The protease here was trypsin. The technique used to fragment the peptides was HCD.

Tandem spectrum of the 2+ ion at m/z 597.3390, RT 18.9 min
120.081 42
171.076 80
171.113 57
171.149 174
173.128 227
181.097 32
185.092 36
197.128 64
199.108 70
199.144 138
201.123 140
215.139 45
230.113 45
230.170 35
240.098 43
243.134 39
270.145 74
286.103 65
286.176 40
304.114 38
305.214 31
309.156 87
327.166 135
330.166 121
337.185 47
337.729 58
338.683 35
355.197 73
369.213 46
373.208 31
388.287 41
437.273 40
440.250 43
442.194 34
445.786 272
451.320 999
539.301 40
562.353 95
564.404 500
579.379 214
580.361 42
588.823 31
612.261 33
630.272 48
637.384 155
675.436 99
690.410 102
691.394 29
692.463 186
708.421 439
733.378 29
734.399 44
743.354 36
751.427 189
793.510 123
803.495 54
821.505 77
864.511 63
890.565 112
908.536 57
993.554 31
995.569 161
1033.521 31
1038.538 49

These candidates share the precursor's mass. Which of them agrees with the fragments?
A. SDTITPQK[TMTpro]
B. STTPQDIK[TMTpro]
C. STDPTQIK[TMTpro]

It's C: STDPTQIK[TMTpro]. Matching the b and y ions to the spectrum gives 6 for A, 4 for B and 9 for C.

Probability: 99%
Annotation: 451.320 (y1+) | 564.404 (y2+) | 445.786 (y5++) | 692.463 (y3+) | 327.166 (internal PTQ) | 793.510 (y4+) | 890.565 (y5+) | 675.436 (y3-NH3+) | 309.156 (internal PTQ-H2O) | 171.076 (b2-H2O+) | 199.108 (internal PT) | 286.103 (b3-H2O+) | 171.113 (internal PT-CO) | 630.272 (b6+) | 230.113 (internal TQ) | 440.250 (internal PTQI) | 437.273 (y5-NH3++) | 304.114 (b3+) | 743.354 (b7+) | 442.194 (internal DPTQ) | 612.261 (b6-H2O+) | 181.097 (internal PT-H2O) | 305.214 (tag ion) | 588.823 (precursor-NH3++)